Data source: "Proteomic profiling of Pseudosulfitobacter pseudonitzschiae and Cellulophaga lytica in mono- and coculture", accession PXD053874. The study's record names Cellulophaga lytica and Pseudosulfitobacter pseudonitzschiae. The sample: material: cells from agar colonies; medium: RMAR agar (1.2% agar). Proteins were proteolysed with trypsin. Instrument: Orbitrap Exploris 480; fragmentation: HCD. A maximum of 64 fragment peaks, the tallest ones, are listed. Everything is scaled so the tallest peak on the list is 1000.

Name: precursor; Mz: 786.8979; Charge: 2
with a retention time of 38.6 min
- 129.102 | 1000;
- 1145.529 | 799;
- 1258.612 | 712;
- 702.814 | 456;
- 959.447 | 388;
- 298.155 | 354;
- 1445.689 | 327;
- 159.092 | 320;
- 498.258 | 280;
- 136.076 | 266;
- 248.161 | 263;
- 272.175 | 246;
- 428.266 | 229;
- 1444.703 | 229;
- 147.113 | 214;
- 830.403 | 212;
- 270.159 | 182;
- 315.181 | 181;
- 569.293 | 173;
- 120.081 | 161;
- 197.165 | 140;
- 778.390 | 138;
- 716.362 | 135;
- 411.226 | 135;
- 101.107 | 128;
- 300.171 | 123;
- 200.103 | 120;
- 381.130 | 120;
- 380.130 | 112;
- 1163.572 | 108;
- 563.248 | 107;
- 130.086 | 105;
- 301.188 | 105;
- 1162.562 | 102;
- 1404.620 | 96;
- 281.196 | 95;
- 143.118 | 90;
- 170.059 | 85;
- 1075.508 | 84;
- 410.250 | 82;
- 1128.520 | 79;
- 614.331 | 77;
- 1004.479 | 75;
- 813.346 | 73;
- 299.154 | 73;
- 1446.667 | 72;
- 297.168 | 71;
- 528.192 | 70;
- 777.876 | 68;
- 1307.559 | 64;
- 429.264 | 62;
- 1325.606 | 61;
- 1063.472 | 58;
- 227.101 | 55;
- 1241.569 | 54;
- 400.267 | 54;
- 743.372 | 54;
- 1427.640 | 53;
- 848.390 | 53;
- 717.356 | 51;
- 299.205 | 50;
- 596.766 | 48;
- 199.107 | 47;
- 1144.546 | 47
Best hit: KWLWENFASYTK
Confidence: 99%
Mods: none; Formula: C77H105N17O19; Theoretical neutral mass: 1571.7773 Da; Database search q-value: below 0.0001; Taxon: Cellulophaga lytica; Measured neutral mass: 1571.781 Da
Annotation: y1 +K 147.11, y2 +T 248.16, y3 +Y 411.23, y4 +S 498.26, y5 +A 569.29, y6 +F 716.36, y7 +N 830.40, y8 +E 959.45, y9 +W 1145.53, y10 +L 1258.61, y11 +W 1444.70, b2 +KW 315.18, b3 +L 428.27, b9 1162.56, y1-H2O 129.10, y1-NH3 130.09, b2-H2O 297.17, b2-NH3 298.16, b3-H2O 410.25, b9-H2O 1144.55, a1 101.11, a3 400.27, prec-NH3^2 778.39, int. WL-CO 272.18, int. WL 300.17, imm. F 120.08, imm. Y 136.08, imm. W 159.09, b9 M+1 1163.57